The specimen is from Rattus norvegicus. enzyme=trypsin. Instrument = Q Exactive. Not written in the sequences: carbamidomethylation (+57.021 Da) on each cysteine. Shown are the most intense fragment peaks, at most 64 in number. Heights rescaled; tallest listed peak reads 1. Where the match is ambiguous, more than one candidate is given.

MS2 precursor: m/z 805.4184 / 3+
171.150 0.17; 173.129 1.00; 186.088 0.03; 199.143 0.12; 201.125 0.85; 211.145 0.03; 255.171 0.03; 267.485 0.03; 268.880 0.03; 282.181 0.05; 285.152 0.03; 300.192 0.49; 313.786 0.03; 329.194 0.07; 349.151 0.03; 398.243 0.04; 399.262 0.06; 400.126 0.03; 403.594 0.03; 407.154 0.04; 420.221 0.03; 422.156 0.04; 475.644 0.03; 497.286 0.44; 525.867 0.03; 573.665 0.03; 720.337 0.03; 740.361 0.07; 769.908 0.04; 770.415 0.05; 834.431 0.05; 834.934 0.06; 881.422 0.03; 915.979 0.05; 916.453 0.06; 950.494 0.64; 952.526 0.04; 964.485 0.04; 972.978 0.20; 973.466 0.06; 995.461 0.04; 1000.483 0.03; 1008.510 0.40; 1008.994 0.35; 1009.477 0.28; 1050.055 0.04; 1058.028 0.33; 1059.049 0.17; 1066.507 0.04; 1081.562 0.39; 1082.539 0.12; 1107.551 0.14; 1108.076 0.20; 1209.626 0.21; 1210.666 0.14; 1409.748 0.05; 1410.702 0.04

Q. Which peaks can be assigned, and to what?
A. y3 +PGR 329.194, y5 +PA 497.286, y7 +NE 740.361, y9 +PI 950.494, y10 +M 1081.562, y11 +K 1209.626, y13 +SI 1409.748, y14++ +E 769.908, y15++ +E 834.431, y17++ +NY 972.978, y18++ +A 1008.510, y19++ +V 1058.028, y20++ +V 1107.551, b2 +SI 201.125, b3 +V 300.192, b4 +V 399.262, b3-H2O 282.181, a2 173.129, int VV-CO 171.150, int AN 186.088, int VV 199.143, int PI 211.145, int ANY 349.151, int NYE 407.154, int YEE 422.156, y14++ M+1 770.415, y15++ M+1 834.934

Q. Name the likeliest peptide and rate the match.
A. SIVVANYEESIKMPINEPAPGR
Estimated confidence: almost certain

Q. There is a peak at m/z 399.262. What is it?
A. The m/z 399.262 peak is b4, meaning the first 4 residues (SIVV), charge 1+.

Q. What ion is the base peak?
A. The ion a2 gives the peak at m/z 173.129; it corresponds to the first 2 residues (SI), charge 1+, minus CO.

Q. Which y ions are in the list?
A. y3, y5, y7, y9, y10, y11, y13, y14, y15, y17, y18, y19 and y20.